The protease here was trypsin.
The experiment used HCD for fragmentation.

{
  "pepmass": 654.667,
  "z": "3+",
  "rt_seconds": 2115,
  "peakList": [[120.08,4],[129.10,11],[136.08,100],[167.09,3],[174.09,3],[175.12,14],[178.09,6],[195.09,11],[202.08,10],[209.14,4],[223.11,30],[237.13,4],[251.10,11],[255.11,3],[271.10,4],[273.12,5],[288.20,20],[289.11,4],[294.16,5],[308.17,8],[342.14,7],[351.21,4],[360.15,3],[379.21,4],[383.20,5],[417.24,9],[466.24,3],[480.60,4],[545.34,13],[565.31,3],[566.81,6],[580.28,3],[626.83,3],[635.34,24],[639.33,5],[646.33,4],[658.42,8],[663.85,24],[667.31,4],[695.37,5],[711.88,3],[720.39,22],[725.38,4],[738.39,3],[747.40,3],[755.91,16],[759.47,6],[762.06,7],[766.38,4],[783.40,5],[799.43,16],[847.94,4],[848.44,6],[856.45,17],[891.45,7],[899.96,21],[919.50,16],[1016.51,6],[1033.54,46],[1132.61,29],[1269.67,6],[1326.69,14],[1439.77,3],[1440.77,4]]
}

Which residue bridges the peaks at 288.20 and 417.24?
The residue mass of glutamate (E) is 129.04, which matches the gap of 129.04.

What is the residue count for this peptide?
It contains 17 residues.

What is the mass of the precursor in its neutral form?
Neutral mass: 1960.979 Da; formula: (m/z − 1.00728) × 3.

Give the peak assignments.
[(175.12, "y1"), (288.20, "y2"), (417.24, "y3"), (545.34, "y4"), (658.42, "y5"), (759.47, "y6"), (919.50, "y7"), (1033.54, "y8"), (1132.61, "y9"), (566.81, "y9++"), (1269.67, "y10"), (635.34, "y10++"), (1326.69, "y11"), (663.85, "y11++"), (1439.77, "y12"), (720.39, "y12++"), (755.91, "y13++"), (799.43, "y14++"), (856.45, "y15++"), (899.96, "y16++"), (251.10, "b2"), (1016.51, "y8-NH3"), (626.83, "y10-NH3++"), (711.88, "y12-NH3++"), (747.40, "y13-NH3++"), (847.94, "y15-NH3++"), (891.45, "y16-NH3++"), (223.11, "a2"), (167.09, "GH-CO internal"), (174.09, "SN-CO internal"), (195.09, "GH internal"), (202.08, "SN internal"), (209.14, "HV-CO internal"), (237.13, "HV internal"), (255.11, "NSA-H2O internal"), (271.10, "SNS-H2O internal"), (273.12, "NSA internal"), (289.11, "SNS internal"), (294.16, "GHV internal"), (308.17, "LGH internal"), (360.15, "SNSA internal"), (379.21, "ALGH internal"), (136.08, "immonium Y"), (848.44, "y15-NH3++ iso1"), (1440.77, "y12 iso1")]

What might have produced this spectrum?
YSNSALGHVNC[Carbamidomethyl]TIKELR [very strong]

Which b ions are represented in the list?
b2.